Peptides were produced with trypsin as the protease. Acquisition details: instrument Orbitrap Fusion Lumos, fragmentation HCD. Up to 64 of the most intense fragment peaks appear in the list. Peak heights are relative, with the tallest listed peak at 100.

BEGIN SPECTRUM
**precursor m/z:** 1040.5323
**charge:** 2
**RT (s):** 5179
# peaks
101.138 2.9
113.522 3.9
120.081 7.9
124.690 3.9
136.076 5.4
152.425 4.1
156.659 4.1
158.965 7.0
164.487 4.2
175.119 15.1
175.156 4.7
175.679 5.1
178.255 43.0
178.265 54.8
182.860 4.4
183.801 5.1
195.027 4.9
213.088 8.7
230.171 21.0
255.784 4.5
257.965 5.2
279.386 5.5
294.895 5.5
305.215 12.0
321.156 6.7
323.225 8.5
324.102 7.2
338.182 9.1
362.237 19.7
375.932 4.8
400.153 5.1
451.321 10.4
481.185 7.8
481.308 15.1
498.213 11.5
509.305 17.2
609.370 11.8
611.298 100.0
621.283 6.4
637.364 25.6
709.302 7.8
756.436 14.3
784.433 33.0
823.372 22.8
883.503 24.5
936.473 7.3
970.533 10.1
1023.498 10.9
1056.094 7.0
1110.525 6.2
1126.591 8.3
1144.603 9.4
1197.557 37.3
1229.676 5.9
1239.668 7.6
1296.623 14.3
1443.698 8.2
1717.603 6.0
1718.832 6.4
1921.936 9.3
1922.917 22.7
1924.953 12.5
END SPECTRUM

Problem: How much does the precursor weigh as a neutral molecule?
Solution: Computed: 2079.050 Da. Method: (m/z − 1.00728) × 2.

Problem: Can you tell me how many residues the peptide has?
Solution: It contains 15 residues.

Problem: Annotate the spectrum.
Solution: y1 at 175.119 | y2 at 338.182 | y3 at 498.213 | y4 at 611.298 | y6 at 823.372 | y7 at 936.473 | y8 at 1023.498 | y9 at 1110.525 | y10 at 1197.557 | y11 at 1296.623 | y12 at 1443.698 | y14 at 1718.832 | b1 at 362.237 | b2 at 509.305 | b3 at 637.364 | b4 at 784.433 | b5 at 883.503 | b6 at 970.533 | b8 at 1144.603 | y2-NH3 at 321.156 | y3-NH3 at 481.185 | y5-NH3 at 709.302 | b8-H2O at 1126.591 | b9-H2O at 1239.668 | a2 at 481.308 | a3 at 609.370 | a4 at 756.436 | PD internal at 213.088 | C(+57.02)Y internal at 324.102 | imm. F at 120.081 | imm. Y at 136.076 | cleaved tag at 305.215

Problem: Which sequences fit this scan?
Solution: {"(+304.21)-GFQFVSSSLPDIC(+57.02)YR": "very high, 99%"}

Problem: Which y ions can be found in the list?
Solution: y1, y2, y3, y4, y6, y7, y8, y9, y10, y11, y12 and y14.

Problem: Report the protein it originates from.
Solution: CCHC-type zinc finger nucleic acid binding protein (Cnbp, P53996), residues 42 to 56.

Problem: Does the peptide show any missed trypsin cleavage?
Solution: Count: 0.

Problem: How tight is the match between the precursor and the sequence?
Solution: By calculation the m/z is 1040.5283, which means an error of +3.9 ppm.